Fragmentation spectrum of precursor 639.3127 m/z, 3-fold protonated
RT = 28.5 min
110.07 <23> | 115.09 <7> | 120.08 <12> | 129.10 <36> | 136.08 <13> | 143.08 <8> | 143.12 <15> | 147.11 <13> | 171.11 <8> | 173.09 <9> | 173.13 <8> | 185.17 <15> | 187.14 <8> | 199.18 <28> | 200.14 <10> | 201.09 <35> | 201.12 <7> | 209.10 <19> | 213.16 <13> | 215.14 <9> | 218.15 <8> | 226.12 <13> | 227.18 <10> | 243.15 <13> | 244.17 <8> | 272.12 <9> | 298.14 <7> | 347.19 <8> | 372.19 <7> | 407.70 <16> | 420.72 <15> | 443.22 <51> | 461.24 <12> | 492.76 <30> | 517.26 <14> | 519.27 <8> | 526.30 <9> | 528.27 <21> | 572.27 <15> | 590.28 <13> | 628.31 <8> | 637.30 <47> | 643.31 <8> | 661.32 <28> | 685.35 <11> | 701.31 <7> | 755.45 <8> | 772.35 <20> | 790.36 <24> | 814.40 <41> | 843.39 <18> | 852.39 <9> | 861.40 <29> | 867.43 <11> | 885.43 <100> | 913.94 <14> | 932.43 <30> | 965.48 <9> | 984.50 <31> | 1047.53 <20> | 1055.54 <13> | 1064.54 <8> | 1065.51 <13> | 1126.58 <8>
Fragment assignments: 115.09: internal AA-CO; 143.08: internal AA; 143.12: internal AV-CO; 171.11: internal AV; 200.14: b2; 201.09: y2-H2O; 243.15: internal NK; 272.12: internal AEA; 298.14: internal PAE; 347.19: y3; 372.19: internal ENK; 407.70: b8²⁺; 443.22: b9²⁺; 461.24: y4; 492.76: b10²⁺; 517.26: b5; 519.27: b11-H2O²⁺; 528.27: b11²⁺; 572.27: y5-H2O; 590.28: y5; 643.31: y6-H2O; 661.32: y6; 685.35: b7; 772.35: y7-H2O; 790.36: y7; 814.40: b8; 843.39: y8-H2O; 861.40: y8; 867.43: b9-H2O; 885.43: b9; 913.94: b18²⁺; 932.43: y9; 984.50: b10; 1055.54: b11; 1126.58: b12
Best candidate: KASETPAEAVAAEAENKEA
Match probability: 0.99
Chemical formula: C79H130N22O33
Calculated mass: 1914.9171 Da
Residues whose order the peaks leave open: K1-A2, S3-T5, P6-A7, K17-E18

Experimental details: The sample: organism: mouse cecal microbiota; treatment: 100% U-13C glucose labelling; medium: deoxygenated M9 medium with 0.3 g/L sodium thioglycolate; setting: anaerobic incubation. The peptides come from proteins digested with trypsin. Acquisition: HCD on Orbitrap Fusion Lumos.